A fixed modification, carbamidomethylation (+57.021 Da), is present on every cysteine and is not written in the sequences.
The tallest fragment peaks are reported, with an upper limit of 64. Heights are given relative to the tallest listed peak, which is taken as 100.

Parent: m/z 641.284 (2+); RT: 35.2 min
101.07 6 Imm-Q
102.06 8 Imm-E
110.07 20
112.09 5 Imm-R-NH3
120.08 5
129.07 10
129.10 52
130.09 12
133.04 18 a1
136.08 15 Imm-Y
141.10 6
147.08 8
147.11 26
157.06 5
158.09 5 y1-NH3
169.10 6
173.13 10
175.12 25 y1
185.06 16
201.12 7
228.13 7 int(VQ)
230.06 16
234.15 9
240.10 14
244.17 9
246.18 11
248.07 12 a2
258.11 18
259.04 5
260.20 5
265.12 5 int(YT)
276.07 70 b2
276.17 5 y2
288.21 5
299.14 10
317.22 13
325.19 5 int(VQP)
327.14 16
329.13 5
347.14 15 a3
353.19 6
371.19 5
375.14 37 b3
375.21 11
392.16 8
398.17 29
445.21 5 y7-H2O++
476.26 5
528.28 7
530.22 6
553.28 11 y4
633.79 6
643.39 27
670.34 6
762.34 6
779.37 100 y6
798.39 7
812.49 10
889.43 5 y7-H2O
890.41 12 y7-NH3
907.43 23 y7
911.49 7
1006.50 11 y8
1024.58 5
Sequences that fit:
* CDVQPENYTR | firm, 99%
Modifications: only the fixed ones | Elemental formula: C52H80N16O20S | Backbone bonds with an ion: 6 of 9 | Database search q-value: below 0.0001 | Source protein: Mitochondrial Rho GTPase 1 (GEM1, Q5ABR2) | Taxon: Candida albicans | Observed mass: 1280.553 Da | Order not fixed by the main ion series: C1-D2, P5-E6, N7-Y8
Likely interfering peptide: EQIIQGHTPMK, 2+, precursor 641.34. Ions: y1 147.11, b2 258.11, b3 371.19, y3 375.21, y4 476.26, y6 670.34, y7 798.39

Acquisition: The sample comes from Candida albicans. Recorded for this sample: material: isolated mitochondria; extract: FASP trypsin digest. Enzymatic digestion was performed using trypsin. Acquisition details: instrument LTQ Orbitrap Elite, fragmentation HCD.